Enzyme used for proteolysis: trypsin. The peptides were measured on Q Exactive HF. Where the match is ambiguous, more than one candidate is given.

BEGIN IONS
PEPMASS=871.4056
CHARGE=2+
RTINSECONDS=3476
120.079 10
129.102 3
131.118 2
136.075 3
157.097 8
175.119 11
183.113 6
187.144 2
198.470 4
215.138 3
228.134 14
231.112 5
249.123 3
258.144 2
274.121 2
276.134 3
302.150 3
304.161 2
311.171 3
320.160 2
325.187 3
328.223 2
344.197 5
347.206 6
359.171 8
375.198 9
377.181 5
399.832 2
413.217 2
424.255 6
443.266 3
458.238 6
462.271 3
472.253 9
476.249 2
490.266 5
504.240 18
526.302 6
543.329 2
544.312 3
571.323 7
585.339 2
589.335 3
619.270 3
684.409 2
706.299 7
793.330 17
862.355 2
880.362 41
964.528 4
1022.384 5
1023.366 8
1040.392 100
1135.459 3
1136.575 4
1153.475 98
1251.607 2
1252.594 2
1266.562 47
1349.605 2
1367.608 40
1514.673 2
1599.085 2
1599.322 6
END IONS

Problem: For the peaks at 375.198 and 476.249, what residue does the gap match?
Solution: A gap of 101.051 fits threonine (T), residue mass 101.048.

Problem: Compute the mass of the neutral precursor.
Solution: The value is 1740.797 Da, the product of (m/z − 1.00728) and 2.

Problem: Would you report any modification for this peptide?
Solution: Yes, this peptide carries carbamidomethylation on C8.

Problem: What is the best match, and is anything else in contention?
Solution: VGAFTLLC(cam)SSSDEAER
Chance of being right: 99%
Other candidates: none

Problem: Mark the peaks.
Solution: 175.12 is y1 +R | 304.16 is y2 +E | 504.24 is y4 +EA | 619.27 is y5 +D | 706.30 is y6 +S | 793.33 is y7 +S | 880.36 is y8 +S | 1040.39 is y9 +C(cam) | 1153.48 is y10 +L | 1266.56 is y11 +L | 1514.67 is y13 +FT | 157.10 is b2 +VG | 228.13 is b3 +A | 375.20 is b4 +F | 476.25 is b5 +T | 589.34 is b6 +L | 1367.61 is b13 | 862.36 is y8-H2O | 1022.38 is y9-H2O | 1023.37 is y9-NH3 | 1135.46 is y10-H2O | 458.24 is b5-H2O | 571.32 is b6-H2O | 684.41 is b7-H2O | 1349.61 is b13-H2O | 129.10 is a2 | 347.21 is a4 | 187.14 is int. TL-CO | 215.14 is int. TL | 231.11 is int. FT-H2O | 249.12 is int. FT | 274.12 is int. LC(cam) | 276.13 is int. GAF | 302.15 is int. AFT-H2O | 320.16 is int. AFT | 328.22 is int. TLL | 377.18 is int. GAFT | 120.08 is imm F